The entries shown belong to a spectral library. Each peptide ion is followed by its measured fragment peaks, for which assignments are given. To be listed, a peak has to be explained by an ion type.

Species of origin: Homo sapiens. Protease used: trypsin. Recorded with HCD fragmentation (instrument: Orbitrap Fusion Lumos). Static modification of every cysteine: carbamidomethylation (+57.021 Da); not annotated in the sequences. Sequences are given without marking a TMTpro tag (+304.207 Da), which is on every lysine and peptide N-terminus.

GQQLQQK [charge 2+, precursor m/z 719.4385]
• 987.554 <43> <b6>
• 859.495 <63> <b5>
• 820.522 <33> <y4>
• 731.437 <76> <b4>
• 707.437 <58> <y3>
• 618.353 <81> <b3>
• 590.359 <29> <a3>
• 579.379 <74> <y2>
• 490.295 <63> <b2>
• 462.300 <21> <a2>
• 451.320 <100> <y1>
• 362.236 <38> <b1>
• 305.214 <59> <tag ion>
Match confidence: 99%

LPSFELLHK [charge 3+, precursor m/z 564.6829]
• 1274.743 <13> <y8>
• 1104.662 <25> <b7>
• 991.578 <46> <b6>
• 963.584 <5> <a6>
• 878.495 <100> <b5>
• 850.499 <6> <a5>
• 814.547 <9> <y4>
• 749.452 <33> <b4>
• 731.440 <6> <b4-H2O>
• 701.463 <25> <y3>
• 637.876 <24> <y8++>
• 602.384 <34> <b3>
• 588.379 <95> <y2>
• 584.373 <18> <b3-H2O>
• 574.287 <7> <internal-PSFEL>
• 570.369 <5> <y2-H2O>
• 461.203 <11> <internal-PSFE>
• 451.321 <93> <y1>
• 418.299 <75> <b1>
• 407.778 <7> <y4++>
• 390.303 <11> <a1>
• 351.235 <13> <y3++>
• 305.214 <17> <tag ion>
• 294.693 <91> <y2++>
• 277.118 <8> <internal-FE>
• 251.150 <6> <internal-LH>
• 120.081 <28> <imm F>
• 110.071 <29> <imm H>
Match confidence: 99%